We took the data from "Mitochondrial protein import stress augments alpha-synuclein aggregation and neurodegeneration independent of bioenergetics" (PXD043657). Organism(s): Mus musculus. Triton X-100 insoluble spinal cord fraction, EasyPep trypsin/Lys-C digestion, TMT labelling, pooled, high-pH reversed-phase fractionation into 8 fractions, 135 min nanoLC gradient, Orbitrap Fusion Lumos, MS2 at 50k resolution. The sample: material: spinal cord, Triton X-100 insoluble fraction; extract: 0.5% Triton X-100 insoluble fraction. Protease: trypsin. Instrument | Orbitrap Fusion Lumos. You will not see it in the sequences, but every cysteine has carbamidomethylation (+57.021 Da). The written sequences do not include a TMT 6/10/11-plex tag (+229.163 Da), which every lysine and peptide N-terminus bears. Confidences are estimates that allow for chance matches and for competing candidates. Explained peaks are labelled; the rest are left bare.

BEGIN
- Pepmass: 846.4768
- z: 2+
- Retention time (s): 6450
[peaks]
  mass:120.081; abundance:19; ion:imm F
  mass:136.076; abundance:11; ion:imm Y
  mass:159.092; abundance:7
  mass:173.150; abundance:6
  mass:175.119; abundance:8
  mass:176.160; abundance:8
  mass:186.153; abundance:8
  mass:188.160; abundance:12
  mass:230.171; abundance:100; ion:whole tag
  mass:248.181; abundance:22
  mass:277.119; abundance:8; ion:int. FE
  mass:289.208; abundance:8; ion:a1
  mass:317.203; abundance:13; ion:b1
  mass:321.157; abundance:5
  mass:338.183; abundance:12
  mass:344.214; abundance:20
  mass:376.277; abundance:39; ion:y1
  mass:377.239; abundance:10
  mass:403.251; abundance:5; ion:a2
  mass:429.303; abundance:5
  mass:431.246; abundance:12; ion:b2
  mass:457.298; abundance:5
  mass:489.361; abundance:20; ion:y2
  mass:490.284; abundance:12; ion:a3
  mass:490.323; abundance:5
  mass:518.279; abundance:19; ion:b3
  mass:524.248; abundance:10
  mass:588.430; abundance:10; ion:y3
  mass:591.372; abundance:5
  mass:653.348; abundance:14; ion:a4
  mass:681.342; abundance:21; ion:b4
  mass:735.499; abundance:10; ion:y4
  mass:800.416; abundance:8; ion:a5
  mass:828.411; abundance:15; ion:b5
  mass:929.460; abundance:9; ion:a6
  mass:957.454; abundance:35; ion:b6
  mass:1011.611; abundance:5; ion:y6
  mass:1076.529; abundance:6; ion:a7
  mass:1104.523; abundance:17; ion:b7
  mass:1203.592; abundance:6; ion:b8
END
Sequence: SNSYFEFVLK [0.99]
PTMs: only the fixed ones
Molecular formula: C75[13C]8H124N14[15N]2O21
Calculated monoisotopic mass: 1690.9336 Da
Mass error: +3.2 ppm
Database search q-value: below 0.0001
Order not shown by the fragments: none